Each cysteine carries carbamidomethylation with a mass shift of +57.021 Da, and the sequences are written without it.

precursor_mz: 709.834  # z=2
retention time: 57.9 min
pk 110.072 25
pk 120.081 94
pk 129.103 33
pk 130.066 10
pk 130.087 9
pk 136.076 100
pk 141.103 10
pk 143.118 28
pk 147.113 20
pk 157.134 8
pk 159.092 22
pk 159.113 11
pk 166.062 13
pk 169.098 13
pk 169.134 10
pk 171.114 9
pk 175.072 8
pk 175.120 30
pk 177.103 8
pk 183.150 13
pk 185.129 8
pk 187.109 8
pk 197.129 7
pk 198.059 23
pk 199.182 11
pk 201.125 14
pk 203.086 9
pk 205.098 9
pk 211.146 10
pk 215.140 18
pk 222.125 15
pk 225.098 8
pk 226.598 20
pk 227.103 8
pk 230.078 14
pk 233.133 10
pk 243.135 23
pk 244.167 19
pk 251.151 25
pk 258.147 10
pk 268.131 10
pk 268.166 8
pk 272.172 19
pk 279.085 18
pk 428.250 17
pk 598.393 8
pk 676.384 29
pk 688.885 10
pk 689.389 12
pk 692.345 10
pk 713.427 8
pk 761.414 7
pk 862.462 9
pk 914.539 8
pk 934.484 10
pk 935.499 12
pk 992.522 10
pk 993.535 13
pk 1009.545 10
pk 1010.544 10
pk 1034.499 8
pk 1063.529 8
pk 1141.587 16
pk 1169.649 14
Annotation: 147.113: y1+ | 244.167: y2+ | 428.250: y4+ | 761.414: y7+ | 1009.545: y9+ | 279.085: b2+ | 129.103: y1-H2O+ | 130.087: y1-NH3+ | 992.522: y9-NH3+ | 120.081: immonium F | 1010.544: y9+ 13C
Match: M(ox)MMTFSVFPSPK
Reliability: 55%
Could also be: MM(ox)MTFSVFPSPK (confidence 40%)
The fragments leave the site open.

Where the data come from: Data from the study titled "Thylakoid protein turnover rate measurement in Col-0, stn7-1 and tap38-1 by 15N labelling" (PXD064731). organism=Arabidopsis thaliana. The digestion used trypsin. Peptides were fragmented with HCD and the spectra were recorded on Orbitrap Exploris 240.